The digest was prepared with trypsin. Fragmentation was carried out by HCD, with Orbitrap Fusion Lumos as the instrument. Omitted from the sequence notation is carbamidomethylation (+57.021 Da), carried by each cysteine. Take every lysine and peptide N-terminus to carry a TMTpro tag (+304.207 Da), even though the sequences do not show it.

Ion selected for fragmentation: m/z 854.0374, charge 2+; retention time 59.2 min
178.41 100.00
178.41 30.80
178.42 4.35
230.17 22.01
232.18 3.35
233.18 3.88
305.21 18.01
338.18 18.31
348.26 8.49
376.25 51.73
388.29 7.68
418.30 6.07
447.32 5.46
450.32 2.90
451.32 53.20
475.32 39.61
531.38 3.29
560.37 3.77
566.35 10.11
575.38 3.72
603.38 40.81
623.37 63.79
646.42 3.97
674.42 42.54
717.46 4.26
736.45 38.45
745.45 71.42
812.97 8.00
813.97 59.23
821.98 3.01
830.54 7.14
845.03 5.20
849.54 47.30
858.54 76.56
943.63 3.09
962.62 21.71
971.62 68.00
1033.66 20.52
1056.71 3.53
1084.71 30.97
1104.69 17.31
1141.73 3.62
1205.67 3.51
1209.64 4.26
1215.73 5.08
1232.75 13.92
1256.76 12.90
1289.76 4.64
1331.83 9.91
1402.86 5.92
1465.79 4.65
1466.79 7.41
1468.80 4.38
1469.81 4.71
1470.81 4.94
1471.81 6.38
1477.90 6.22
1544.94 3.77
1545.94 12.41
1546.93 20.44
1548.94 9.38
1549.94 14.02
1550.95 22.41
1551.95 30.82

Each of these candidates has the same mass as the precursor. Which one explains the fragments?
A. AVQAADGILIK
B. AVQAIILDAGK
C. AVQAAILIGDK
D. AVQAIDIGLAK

Final answer: C, AVQAAILIGDK. b and y ions matched to peaks: 12 for A, 10 for B, 20 for C and 10 for D.

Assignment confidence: confident
Fragment assignments: tag ion (305.21); a1 (348.26); b1 (376.25); a2 (447.32); y1 (451.32); b2 (475.32); y2 (566.35); a3 (575.38); b3 (603.38); y3 (623.37); a4 (646.42); b4 (674.42); a5 (717.46); y4 (736.45); b5 (745.45); a6 (830.54); prec-H2O++ (845.03); y5 (849.54); b6 (858.54); a7 (943.63); y6 (962.62); b7 (971.62); y7 (1033.66); a8 (1056.71); b8 (1084.71); y8 (1104.69); b9 (1141.73); y9-NH3 (1215.73); y9 (1232.75); b10 (1256.76); y10 (1331.83)